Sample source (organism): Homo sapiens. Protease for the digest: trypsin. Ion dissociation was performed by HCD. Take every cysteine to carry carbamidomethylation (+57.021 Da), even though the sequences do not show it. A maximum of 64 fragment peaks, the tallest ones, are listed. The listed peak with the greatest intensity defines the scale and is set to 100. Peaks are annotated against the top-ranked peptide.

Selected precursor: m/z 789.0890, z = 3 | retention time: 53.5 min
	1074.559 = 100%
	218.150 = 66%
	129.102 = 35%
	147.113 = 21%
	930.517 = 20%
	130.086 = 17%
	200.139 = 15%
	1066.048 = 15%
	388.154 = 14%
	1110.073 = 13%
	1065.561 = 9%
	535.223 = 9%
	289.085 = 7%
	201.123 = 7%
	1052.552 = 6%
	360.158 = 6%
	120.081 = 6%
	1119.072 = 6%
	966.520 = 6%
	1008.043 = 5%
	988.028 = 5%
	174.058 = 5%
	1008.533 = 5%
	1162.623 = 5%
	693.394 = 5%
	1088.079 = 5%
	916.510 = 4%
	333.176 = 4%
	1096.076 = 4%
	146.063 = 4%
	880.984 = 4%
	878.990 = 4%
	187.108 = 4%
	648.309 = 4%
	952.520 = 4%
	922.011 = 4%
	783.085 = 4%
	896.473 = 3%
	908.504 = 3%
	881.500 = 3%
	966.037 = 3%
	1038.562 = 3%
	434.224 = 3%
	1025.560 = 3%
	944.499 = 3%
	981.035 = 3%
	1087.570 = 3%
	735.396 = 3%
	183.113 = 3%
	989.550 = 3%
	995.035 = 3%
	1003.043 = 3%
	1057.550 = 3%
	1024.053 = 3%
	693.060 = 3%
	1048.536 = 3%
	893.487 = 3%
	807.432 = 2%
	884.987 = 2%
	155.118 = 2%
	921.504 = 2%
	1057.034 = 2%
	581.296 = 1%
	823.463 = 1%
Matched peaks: y1 at 147.113, y2 at 218.150, y3 at 333.176, y4 at 434.224, y5 at 581.296, y8 at 896.473, y16++ at 989.550, y17+++ at 693.060, b1 at 174.058, b2 at 289.085, b3 at 388.154, b4 at 535.223, b5 at 648.309, b8 at 1048.536, b11++ at 735.396, b15++ at 966.520, b17++ at 1074.559, b18++ at 1110.073, y1-H2O at 129.102, y1-NH3 at 130.086, y2-H2O at 200.139, y2-NH3 at 201.123, y16-NH3++ at 981.035, b16-H2O++ at 1008.043, b16-NH3++ at 1008.533, b17-H2O++ at 1065.561, b17-NH3++ at 1066.048, a1 at 146.063, a3 at 360.158, precursor-H2O+++ at 783.085, F immonium at 120.081, y17+++ isotope at 693.394
Ranking:
- [Acetyl]-MDVFLMIRRHKTTIFTDAK: 99%
Mods: acetylation on the N-terminus
Molecular formula: C106H173N29O28S2
From protein: Elongin-B (ELOB, Q15370)
Residues: 1-19
Protein's organism: Homo sapiens